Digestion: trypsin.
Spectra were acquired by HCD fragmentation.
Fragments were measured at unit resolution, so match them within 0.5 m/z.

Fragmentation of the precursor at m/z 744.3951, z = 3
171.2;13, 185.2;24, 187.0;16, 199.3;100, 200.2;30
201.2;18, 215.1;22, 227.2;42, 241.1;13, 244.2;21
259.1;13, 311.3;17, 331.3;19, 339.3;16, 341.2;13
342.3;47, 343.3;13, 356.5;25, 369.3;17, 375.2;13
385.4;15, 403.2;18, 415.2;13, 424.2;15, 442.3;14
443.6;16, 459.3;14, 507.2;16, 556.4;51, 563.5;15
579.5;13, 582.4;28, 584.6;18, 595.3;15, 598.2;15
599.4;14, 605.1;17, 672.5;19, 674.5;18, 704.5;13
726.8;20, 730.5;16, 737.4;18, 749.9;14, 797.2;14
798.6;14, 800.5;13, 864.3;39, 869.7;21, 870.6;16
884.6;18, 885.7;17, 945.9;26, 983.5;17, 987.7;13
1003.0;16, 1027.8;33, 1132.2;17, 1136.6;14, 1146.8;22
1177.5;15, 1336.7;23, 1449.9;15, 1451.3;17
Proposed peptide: ILDYGAAYTHVSAAELPGAIAK
Probability correct: 99%
Other possibilities: none close
Modifications: none
Molecular formula: C102H159N25O31
Calculated mass: 2230.1634 Da
Backbone bonds with an ion: 10 of 21
From protein: Lactate utilization protein C (lutC, Q9RT57)
Position in protein: 52-73
Measured neutral mass: 2230.163 Da
Fragment annotation:
199.3,a2
227.2,b2
331.3,y3
342.3,b3
385.4,y4-NH3
442.3,y5-NH3
459.3,y5
556.4,y6
704.5,b7
798.6,y8
864.3,y18++
869.7,y9
945.9,y19++
1003.0,y20++
1027.8,y11